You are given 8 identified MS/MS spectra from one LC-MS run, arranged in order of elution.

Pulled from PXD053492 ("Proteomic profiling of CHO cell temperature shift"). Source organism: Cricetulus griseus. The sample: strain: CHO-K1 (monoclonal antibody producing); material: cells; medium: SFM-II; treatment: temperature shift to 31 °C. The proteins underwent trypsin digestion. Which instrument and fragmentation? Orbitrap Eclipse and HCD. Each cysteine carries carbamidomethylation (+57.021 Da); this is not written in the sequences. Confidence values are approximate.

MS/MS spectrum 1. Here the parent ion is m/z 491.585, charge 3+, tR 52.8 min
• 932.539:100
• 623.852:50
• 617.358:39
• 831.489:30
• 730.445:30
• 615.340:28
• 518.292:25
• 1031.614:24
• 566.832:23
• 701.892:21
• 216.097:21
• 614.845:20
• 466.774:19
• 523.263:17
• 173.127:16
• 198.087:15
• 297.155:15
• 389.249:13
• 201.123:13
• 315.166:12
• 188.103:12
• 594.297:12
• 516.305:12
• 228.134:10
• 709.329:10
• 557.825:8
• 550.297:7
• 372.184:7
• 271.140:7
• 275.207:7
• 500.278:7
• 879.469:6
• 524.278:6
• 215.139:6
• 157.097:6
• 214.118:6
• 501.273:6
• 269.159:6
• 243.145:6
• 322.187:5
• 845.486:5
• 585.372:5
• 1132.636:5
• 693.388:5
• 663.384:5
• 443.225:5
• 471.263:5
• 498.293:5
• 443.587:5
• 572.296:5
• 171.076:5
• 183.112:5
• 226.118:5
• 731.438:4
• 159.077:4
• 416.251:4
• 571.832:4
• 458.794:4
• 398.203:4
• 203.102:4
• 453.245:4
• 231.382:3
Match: IAHVELTDAGQYR
ID confidence: 90%
Matched intensity: 8% | Bonds covered: 6 of 12 | Neutral mass: 1471.733 Da | Residues the ladder does not order: I1-H3, V4-E5, G10-R13
Peak identities:
• 932.539:100 = ?
• 623.852:50 = ?
• 617.358:39 = ?
• 831.489:30 = ?
• 730.445:30 = ?
• 615.340:28 = ?
• 518.292:25 = ?
• 1031.614:24 = ?
• 566.832:23 = ?
• 701.892:21 = ?
• 216.097:21 = ?
• 614.845:20 = ?
• 466.774:19 = ?
• 523.263:17 = y4
• 173.127:16 = ?
• 198.087:15 = ?
• 297.155:15 = ?
• 389.249:13 = ?
• 201.123:13 = ?
• 315.166:12 = ?
• 188.103:12 = ?
• 594.297:12 = y5
• 516.305:12 = ?
• 228.134:10 = ?
• 709.329:10 = y6
• 557.825:8 = ?
• 550.297:7 = b5
• 372.184:7 = ?
• 271.140:7 = ?
• 275.207:7 = ?
• 500.278:7 = ?
• 879.469:6 = b8
• 524.278:6 = ?
• 215.139:6 = ?
• 157.097:6 = ?
• 214.118:6 = ?
• 501.273:6 = ?
• 269.159:6 = ?
• 243.145:6 = ?
• 322.187:5 = b3
• 845.486:5 = ?
• 585.372:5 = ?
• 1132.636:5 = ?
• 693.388:5 = ?
• 663.384:5 = b6
• 443.225:5 = ?
• 471.263:5 = ?
• 498.293:5 = ?
• 443.587:5 = ?
• 572.296:5 = ?
• 171.076:5 = ?
• 183.112:5 = ?
• 226.118:5 = ?
• 731.438:4 = ?
• 159.077:4 = ?
• 416.251:4 = ?
• 571.832:4 = ?
• 458.794:4 = ?
• 398.203:4 = ?
• 203.102:4 = ?
• 453.245:4 = ?
• 231.382:3 = ?
Apparently also in the isolation window: AGVNTVTTLVENKK (3+), giving b3 228.13, y2 275.21, y3 389.25, b5 443.23, y4 518.29, y5 617.36, y6 730.45, y8 932.54, y9 1031.61

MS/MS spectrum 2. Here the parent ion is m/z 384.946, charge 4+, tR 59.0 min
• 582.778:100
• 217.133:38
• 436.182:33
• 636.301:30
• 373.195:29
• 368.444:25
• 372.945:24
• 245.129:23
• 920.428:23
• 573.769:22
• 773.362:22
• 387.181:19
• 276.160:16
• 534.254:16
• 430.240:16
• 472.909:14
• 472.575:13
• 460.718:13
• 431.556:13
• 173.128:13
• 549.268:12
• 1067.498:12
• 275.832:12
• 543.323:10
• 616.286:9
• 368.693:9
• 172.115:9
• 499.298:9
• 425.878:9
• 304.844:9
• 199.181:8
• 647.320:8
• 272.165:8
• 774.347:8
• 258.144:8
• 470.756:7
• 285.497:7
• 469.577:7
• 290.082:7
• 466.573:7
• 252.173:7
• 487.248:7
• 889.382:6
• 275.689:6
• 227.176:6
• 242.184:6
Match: MIKPFFHSLCEK
ID confidence: 99%
Matched intensity: 59% | Bonds covered: 9 of 11 | Neutral mass: 1535.755 Da | Residues the ladder does not order: M1-I2, E11-K12
Peak identities:
• 582.778:100 = y9++
• 217.133:38 = a2
• 436.182:33 = y3
• 636.301:30 = y5
• 373.195:29 = ?
• 368.444:25 = ?
• 372.945:24 = ?
• 245.129:23 = b2
• 920.428:23 = y7
• 573.769:22 = y9-H2O++
• 773.362:22 = y6
• 387.181:19 = y6++
• 276.160:16 = y2
• 534.254:16 = y8++
• 430.240:16 = ?
• 472.909:14 = ?
• 472.575:13 = ?
• 460.718:13 = y7++
• 431.556:13 = y10+++
• 173.128:13 = ?
• 549.268:12 = y4
• 1067.498:12 = y8
• 275.832:12 = ?
• 543.323:10 = ?
• 616.286:9 = internal PFFHS
• 368.693:9 = ?
• 172.115:9 = ?
• 499.298:9 = ?
• 425.878:9 = ?
• 304.844:9 = ?
• 199.181:8 = ?
• 647.320:8 = ?
• 272.165:8 = ?
• 774.347:8 = ?
• 258.144:8 = y2-H2O
• 470.756:7 = ?
• 285.497:7 = ?
• 469.577:7 = ?
• 290.082:7 = internal CE
• 466.573:7 = ?
• 252.173:7 = ?
• 487.248:7 = ?
• 889.382:6 = ?
• 275.689:6 = ?
• 227.176:6 = ?
• 242.184:6 = internal IK

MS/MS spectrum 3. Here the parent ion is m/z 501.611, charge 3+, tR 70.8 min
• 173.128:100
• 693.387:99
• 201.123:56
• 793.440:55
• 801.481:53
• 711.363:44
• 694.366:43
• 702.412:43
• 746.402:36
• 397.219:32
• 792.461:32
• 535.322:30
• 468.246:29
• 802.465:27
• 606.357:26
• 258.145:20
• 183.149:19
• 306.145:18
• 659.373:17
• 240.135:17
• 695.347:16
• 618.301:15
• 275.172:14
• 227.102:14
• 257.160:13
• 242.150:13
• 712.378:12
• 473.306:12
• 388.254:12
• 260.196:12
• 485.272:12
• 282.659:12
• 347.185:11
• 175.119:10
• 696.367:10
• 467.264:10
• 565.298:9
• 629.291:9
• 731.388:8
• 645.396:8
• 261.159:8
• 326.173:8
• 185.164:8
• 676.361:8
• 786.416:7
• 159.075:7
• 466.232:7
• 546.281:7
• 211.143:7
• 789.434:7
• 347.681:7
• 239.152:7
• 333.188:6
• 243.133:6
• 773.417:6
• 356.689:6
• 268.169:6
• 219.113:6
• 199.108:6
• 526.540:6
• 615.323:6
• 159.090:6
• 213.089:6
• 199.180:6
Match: QKIDPEVSAFLQK
ID confidence: 99%
Matched intensity: 36% | Bonds covered: 8 of 12 | Neutral mass: 1501.811 Da | Residues the ladder does not order: Q1-K2, I3-D4, P5-E6, Q12-K13
Peak identities:
• 173.128:100 = ?
• 693.387:99 = y6
• 201.123:56 = ?
• 793.440:55 = ?
• 801.481:53 = ?
• 711.363:44 = b6
• 694.366:43 = ?
• 702.412:43 = ?
• 746.402:36 = ?
• 397.219:32 = ?
• 792.461:32 = y7
• 535.322:30 = y4
• 468.246:29 = b4-NH3
• 802.465:27 = ?
• 606.357:26 = y5
• 258.145:20 = y2-NH3
• 183.149:19 = ?
• 306.145:18 = internal SAF
• 659.373:17 = ?
• 240.135:17 = b2-NH3
• 695.347:16 = ?
• 618.301:15 = ?
• 275.172:14 = y2
• 227.102:14 = ?
• 257.160:13 = b2
• 242.150:13 = ?
• 712.378:12 = ?
• 473.306:12 = ?
• 388.254:12 = y3
• 260.196:12 = ?
• 485.272:12 = b4
• 282.659:12 = b5-H2O++
• 347.185:11 = b6-H2O++
• 175.119:10 = ?
• 696.367:10 = ?
• 467.264:10 = b4-H2O
• 565.298:9 = b5-NH3
• 629.291:9 = ?
• 731.388:8 = ?
• 645.396:8 = ?
• 261.159:8 = ?
• 326.173:8 = ?
• 185.164:8 = ?
• 676.361:8 = y6-NH3
• 786.416:7 = ?
• 159.075:7 = ?
• 466.232:7 = ?
• 546.281:7 = ?
• 211.143:7 = ?
• 789.434:7 = ?
• 347.681:7 = ?
• 239.152:7 = b2-H2O
• 333.188:6 = ?
• 243.133:6 = ?
• 773.417:6 = ?
• 356.689:6 = ?
• 268.169:6 = y4++
• 219.113:6 = ?
• 199.108:6 = ?
• 526.540:6 = ?
• 615.323:6 = y11-NH3++
• 159.090:6 = ?
• 213.089:6 = ?
• 199.180:6 = ?

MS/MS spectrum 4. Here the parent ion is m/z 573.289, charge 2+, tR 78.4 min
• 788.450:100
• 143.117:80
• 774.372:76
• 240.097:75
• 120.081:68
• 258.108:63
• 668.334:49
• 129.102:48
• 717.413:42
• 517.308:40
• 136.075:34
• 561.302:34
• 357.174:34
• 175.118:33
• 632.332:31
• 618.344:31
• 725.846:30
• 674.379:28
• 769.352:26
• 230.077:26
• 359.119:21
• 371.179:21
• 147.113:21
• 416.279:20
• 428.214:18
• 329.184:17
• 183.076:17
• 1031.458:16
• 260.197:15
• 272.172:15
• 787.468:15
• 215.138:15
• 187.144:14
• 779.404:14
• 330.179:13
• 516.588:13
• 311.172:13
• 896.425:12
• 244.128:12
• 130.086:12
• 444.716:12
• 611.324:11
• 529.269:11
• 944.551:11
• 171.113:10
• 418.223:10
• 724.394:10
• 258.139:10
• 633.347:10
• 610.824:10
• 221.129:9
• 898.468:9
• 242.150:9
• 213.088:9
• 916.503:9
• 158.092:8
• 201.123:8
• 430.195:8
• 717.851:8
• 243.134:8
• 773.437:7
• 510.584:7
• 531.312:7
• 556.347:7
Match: NDELLGDLTR
ID confidence: 90%
Matched intensity: 13% | Bonds covered: 5 of 9 | Neutral mass: 1144.563 Da | Residues the ladder does not order: N1-D2, G6-T9
Peak identities:
• 788.450:100 = ?
• 143.117:80 = ?
• 774.372:76 = ?
• 240.097:75 = ?
• 120.081:68 = ?
• 258.108:63 = ?
• 668.334:49 = ?
• 129.102:48 = ?
• 717.413:42 = ?
• 517.308:40 = ?
• 136.075:34 = ?
• 561.302:34 = y5
• 357.174:34 = ?
• 175.118:33 = y1
• 632.332:31 = ?
• 618.344:31 = ?
• 725.846:30 = ?
• 674.379:28 = y6
• 769.352:26 = ?
• 230.077:26 = b2
• 359.119:21 = b3
• 371.179:21 = ?
• 147.113:21 = ?
• 416.279:20 = ?
• 428.214:18 = ?
• 329.184:17 = y6-NH3++
• 183.076:17 = ?
• 1031.458:16 = ?
• 260.197:15 = ?
• 272.172:15 = ?
• 787.468:15 = y7
• 215.138:15 = ?
• 187.144:14 = ?
• 779.404:14 = ?
• 330.179:13 = ?
• 516.588:13 = ?
• 311.172:13 = ?
• 896.425:12 = ?
• 244.128:12 = ?
• 130.086:12 = ?
• 444.716:12 = ?
• 611.324:11 = ?
• 529.269:11 = ?
• 944.551:11 = ?
• 171.113:10 = ?
• 418.223:10 = ?
• 724.394:10 = ?
• 258.139:10 = ?
• 633.347:10 = ?
• 610.824:10 = ?
• 221.129:9 = ?
• 898.468:9 = ?
• 242.150:9 = ?
• 213.088:9 = ?
• 916.503:9 = y8
• 158.092:8 = y1-NH3
• 201.123:8 = ?
• 430.195:8 = ?
• 717.851:8 = ?
• 243.134:8 = ?
• 773.437:7 = ?
• 510.584:7 = ?
• 531.312:7 = ?
• 556.347:7 = ?
Apparently also in the isolation window: GIPDDRDGLFDTIQR (3+), giving b2 171.11, y4 517.31, y5 632.33, b7 769.35, y6 779.40

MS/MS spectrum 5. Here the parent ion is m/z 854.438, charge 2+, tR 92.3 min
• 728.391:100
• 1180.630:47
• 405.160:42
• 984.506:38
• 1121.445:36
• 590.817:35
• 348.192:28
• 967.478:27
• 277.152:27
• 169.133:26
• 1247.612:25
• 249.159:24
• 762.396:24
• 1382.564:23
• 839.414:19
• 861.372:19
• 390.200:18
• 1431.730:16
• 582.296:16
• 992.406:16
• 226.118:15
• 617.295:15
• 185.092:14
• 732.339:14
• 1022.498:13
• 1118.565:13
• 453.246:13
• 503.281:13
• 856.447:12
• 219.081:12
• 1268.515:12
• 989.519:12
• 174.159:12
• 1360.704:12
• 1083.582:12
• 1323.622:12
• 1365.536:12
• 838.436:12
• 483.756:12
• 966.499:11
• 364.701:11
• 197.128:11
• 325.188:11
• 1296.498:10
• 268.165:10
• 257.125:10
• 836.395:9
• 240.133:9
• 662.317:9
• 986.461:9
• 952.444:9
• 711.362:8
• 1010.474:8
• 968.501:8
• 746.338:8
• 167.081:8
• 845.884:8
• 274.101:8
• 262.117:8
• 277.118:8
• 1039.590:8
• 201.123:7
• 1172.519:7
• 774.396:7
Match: LYALEENLSSELQAK
ID confidence: 90%
Matched intensity: 18% | Bonds covered: 6 of 14 | Neutral mass: 1706.861 Da | Residues the ladder does not order: L1-Y2, N7-L8, S9-K15
Peak identities:
• 728.391:100 = ?
• 1180.630:47 = ?
• 405.160:42 = ?
• 984.506:38 = ?
• 1121.445:36 = ?
• 590.817:35 = ?
• 348.192:28 = b3
• 967.478:27 = ?
• 277.152:27 = b2
• 169.133:26 = ?
• 1247.612:25 = y11
• 249.159:24 = a2
• 762.396:24 = y7
• 1382.564:23 = ?
• 839.414:19 = ?
• 861.372:19 = ?
• 390.200:18 = ?
• 1431.730:16 = y13
• 582.296:16 = ?
• 992.406:16 = ?
• 226.118:15 = ?
• 617.295:15 = ?
• 185.092:14 = ?
• 732.339:14 = ?
• 1022.498:13 = ?
• 1118.565:13 = y10
• 453.246:13 = ?
• 503.281:13 = ?
• 856.447:12 = ?
• 219.081:12 = ?
• 1268.515:12 = ?
• 989.519:12 = y9
• 174.159:12 = ?
• 1360.704:12 = y12
• 1083.582:12 = ?
• 1323.622:12 = ?
• 1365.536:12 = ?
• 838.436:12 = ?
• 483.756:12 = ?
• 966.499:11 = ?
• 364.701:11 = ?
• 197.128:11 = ?
• 325.188:11 = ?
• 1296.498:10 = ?
• 268.165:10 = ?
• 257.125:10 = ?
• 836.395:9 = ?
• 240.133:9 = ?
• 662.317:9 = ?
• 986.461:9 = ?
• 952.444:9 = ?
• 711.362:8 = ?
• 1010.474:8 = ?
• 968.501:8 = ?
• 746.338:8 = ?
• 167.081:8 = ?
• 845.884:8 = ?
• 274.101:8 = ?
• 262.117:8 = ?
• 277.118:8 = ?
• 1039.590:8 = ?
• 201.123:7 = y2-NH3
• 1172.519:7 = ?
• 774.396:7 = ?
Apparently also in the isolation window: DMEKLDEMEFNPVQQPQLNEK (3+), giving y3 390.20, y4 503.28, b5 617.30, y6 728.39, y7 856.45, y8 984.51, b8 992.41, y9 1083.58, b9 1121.45, y10 1180.63, b10 1268.52, b11 1382.56

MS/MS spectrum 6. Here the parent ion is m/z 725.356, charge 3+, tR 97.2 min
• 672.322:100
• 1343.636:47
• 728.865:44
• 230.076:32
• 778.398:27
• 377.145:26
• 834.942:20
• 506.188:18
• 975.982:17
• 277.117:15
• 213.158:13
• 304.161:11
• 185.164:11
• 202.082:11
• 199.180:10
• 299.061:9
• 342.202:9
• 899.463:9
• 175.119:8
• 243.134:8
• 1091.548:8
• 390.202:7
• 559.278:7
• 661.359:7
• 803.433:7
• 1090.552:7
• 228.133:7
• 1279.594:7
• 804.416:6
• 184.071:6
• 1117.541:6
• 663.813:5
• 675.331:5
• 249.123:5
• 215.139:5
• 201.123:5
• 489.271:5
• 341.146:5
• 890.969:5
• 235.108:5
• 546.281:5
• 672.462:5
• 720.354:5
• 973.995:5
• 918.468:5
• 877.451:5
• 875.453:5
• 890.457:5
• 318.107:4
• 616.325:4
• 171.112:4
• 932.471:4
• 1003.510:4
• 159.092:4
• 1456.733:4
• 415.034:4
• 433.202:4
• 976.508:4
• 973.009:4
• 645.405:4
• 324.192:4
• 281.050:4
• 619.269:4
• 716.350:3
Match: NDFEIVLPENAEKELEER
ID confidence: 99%
Matched intensity: 76% | Bonds covered: 15 of 17 | Neutral mass: 2173.046 Da | Residues the ladder does not order: N1-D2, P8-E9
Peak identities:
• 672.322:100 = y11++
• 1343.636:47 = y11
• 728.865:44 = y12++
• 230.076:32 = b2
• 778.398:27 = y13++
• 377.145:26 = b3
• 834.942:20 = y14++
• 506.188:18 = b4
• 975.982:17 = ?
• 277.117:15 = internal FE
• 213.158:13 = internal IV
• 304.161:11 = y2
• 185.164:11 = internal IV-CO
• 202.082:11 = a2
• 199.180:10 = ?
• 299.061:9 = ?
• 342.202:9 = internal EIV
• 899.463:9 = y15++
• 175.119:8 = y1
• 243.134:8 = internal EI
• 1091.548:8 = ?
• 390.202:7 = internal FEI
• 559.278:7 = y9++
• 661.359:7 = ?
• 803.433:7 = y6
• 1090.552:7 = ?
• 228.133:7 = ?
• 1279.594:7 = ?
• 804.416:6 = ?
• 184.071:6 = ?
• 1117.541:6 = y9
• 663.813:5 = y11-NH3++
• 675.331:5 = y5
• 249.123:5 = internal FE-CO
• 215.139:5 = internal EI-CO
• 201.123:5 = ?
• 489.271:5 = internal FEIV
• 341.146:5 = internal PEN
• 890.969:5 = ?
• 235.108:5 = ?
• 546.281:5 = y4
• 672.462:5 = ?
• 720.354:5 = y12-NH3++
• 973.995:5 = ?
• 918.468:5 = ?
• 877.451:5 = ?
• 875.453:5 = ?
• 890.457:5 = y15-H2O++
• 318.107:4 = ?
• 616.325:4 = ?
• 171.112:4 = ?
• 932.471:4 = y7
• 1003.510:4 = y8
• 159.092:4 = ?
• 1456.733:4 = y12
• 415.034:4 = ?
• 433.202:4 = y3
• 976.508:4 = ?
• 973.009:4 = y16++
• 645.405:4 = ?
• 324.192:4 = internal EIV-H2O
• 281.050:4 = ?
• 619.269:4 = b5
• 716.350:3 = ?

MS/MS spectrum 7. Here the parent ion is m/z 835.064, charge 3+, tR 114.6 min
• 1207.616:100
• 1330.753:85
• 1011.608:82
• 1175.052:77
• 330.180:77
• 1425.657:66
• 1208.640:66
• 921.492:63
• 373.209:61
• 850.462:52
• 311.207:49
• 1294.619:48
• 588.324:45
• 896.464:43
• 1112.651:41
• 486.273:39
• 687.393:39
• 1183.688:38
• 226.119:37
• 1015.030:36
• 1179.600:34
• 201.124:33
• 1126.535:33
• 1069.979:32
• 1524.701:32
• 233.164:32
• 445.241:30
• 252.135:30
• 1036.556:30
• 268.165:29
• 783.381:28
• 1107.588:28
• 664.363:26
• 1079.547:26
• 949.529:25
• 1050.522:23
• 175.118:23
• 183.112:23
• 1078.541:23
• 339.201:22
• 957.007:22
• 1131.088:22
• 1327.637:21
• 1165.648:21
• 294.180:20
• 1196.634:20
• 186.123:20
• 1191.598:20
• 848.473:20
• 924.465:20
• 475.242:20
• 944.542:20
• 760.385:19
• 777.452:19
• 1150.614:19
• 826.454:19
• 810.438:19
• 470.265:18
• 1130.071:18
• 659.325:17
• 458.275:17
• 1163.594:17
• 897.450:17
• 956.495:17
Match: GPPLGEGEELVMDEEAYVLYHR
ID confidence: 99%
Matched intensity: 32% | Bonds covered: 14 of 21 | Neutral mass: 2502.170 Da | Residues the ladder does not order: G1-P2, G5-L10, Y20-H21
Peak identities:
• 1207.616:100 = ?
• 1330.753:85 = ?
• 1011.608:82 = ?
• 1175.052:77 = y20++
• 330.180:77 = ?
• 1425.657:66 = y11
• 1208.640:66 = ?
• 921.492:63 = y7
• 373.209:61 = ?
• 850.462:52 = y6
• 311.207:49 = ?
• 1294.619:48 = y10
• 588.324:45 = y4
• 896.464:43 = ?
• 1112.651:41 = ?
• 486.273:39 = ?
• 687.393:39 = y5
• 1183.688:38 = ?
• 226.119:37 = ?
• 1015.030:36 = ?
• 1179.600:34 = y9
• 201.124:33 = ?
• 1126.535:33 = y19++
• 1069.979:32 = y18++
• 1524.701:32 = y12
• 233.164:32 = ?
• 445.241:30 = ?
• 252.135:30 = b3
• 1036.556:30 = ?
• 268.165:29 = internal PLG
• 783.381:28 = ?
• 1107.588:28 = ?
• 664.363:26 = ?
• 1079.547:26 = b11 M+1
• 949.529:25 = ?
• 1050.522:23 = y8
• 175.118:23 = y1
• 183.112:23 = ?
• 1078.541:23 = b11
• 339.201:22 = ?
• 957.007:22 = ?
• 1131.088:22 = ?
• 1327.637:21 = ?
• 1165.648:21 = ?
• 294.180:20 = ?
• 1196.634:20 = ?
• 186.123:20 = ?
• 1191.598:20 = ?
• 848.473:20 = ?
• 924.465:20 = ?
• 475.242:20 = y3
• 944.542:20 = ?
• 760.385:19 = ?
• 777.452:19 = ?
• 1150.614:19 = ?
• 826.454:19 = ?
• 810.438:19 = ?
• 470.265:18 = ?
• 1130.071:18 = ?
• 659.325:17 = ?
• 458.275:17 = ?
• 1163.594:17 = ?
• 897.450:17 = ?
• 956.495:17 = ?

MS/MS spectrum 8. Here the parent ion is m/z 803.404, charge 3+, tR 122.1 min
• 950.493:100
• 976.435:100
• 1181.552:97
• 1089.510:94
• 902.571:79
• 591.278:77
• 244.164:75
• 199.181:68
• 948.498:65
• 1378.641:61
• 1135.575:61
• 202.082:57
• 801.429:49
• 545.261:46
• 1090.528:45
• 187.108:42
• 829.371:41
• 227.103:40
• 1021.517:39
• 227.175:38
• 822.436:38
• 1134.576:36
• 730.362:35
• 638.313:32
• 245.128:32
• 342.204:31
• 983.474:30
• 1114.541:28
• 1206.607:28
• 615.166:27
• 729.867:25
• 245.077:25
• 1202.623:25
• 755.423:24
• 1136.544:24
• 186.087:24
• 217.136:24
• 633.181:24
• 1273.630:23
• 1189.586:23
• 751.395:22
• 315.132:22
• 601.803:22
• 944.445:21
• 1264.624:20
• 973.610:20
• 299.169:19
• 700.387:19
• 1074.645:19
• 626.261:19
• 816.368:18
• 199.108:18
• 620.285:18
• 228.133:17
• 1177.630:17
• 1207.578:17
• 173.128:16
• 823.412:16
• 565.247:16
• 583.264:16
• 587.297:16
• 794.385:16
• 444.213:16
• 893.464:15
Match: LREDDEAFLLANAGAALSQFEK
ID confidence: 99%
Matched intensity: 33% | Bonds covered: 11 of 21 | Neutral mass: 2407.190 Da | Residues the ladder does not order: L1-A7, S18-K22
Peak identities:
• 950.493:100 = y9
• 976.435:100 = b8
• 1181.552:97 = ?
• 1089.510:94 = b9
• 902.571:79 = ?
• 591.278:77 = ?
• 244.164:75 = ?
• 199.181:68 = ?
• 948.498:65 = ?
• 1378.641:61 = ?
• 1135.575:61 = y11
• 202.082:57 = ?
• 801.429:49 = ?
• 545.261:46 = b9++
• 1090.528:45 = ?
• 187.108:42 = ?
• 829.371:41 = b7
• 227.103:40 = ?
• 1021.517:39 = y10
• 227.175:38 = ?
• 822.436:38 = y7
• 1134.576:36 = ?
• 730.362:35 = ?
• 638.313:32 = y5
• 245.128:32 = ?
• 342.204:31 = ?
• 983.474:30 = ?
• 1114.541:28 = ?
• 1206.607:28 = y12
• 615.166:27 = ?
• 729.867:25 = b13++
• 245.077:25 = ?
• 1202.623:25 = b10
• 755.423:24 = ?
• 1136.544:24 = ?
• 186.087:24 = ?
• 217.136:24 = ?
• 633.181:24 = ?
• 1273.630:23 = b11
• 1189.586:23 = y12-NH3
• 751.395:22 = y6
• 315.132:22 = ?
• 601.803:22 = b10++
• 944.445:21 = ?
• 1264.624:20 = ?
• 973.610:20 = ?
• 299.169:19 = internal LAN
• 700.387:19 = ?
• 1074.645:19 = ?
• 626.261:19 = ?
• 816.368:18 = ?
• 199.108:18 = ?
• 620.285:18 = ?
• 228.133:17 = ?
• 1177.630:17 = ?
• 1207.578:17 = ?
• 173.128:16 = ?
• 823.412:16 = ?
• 565.247:16 = ?
• 583.264:16 = ?
• 587.297:16 = ?
• 794.385:16 = ?
• 444.213:16 = ?
• 893.464:15 = y8
Apparently also in the isolation window: LLDEWFTLDEVPK (2+), giving b2 227.18, y2 244.16, b3 342.20, y6 700.39, y7 801.43, y8 948.50, y9 1134.58, y11 1378.64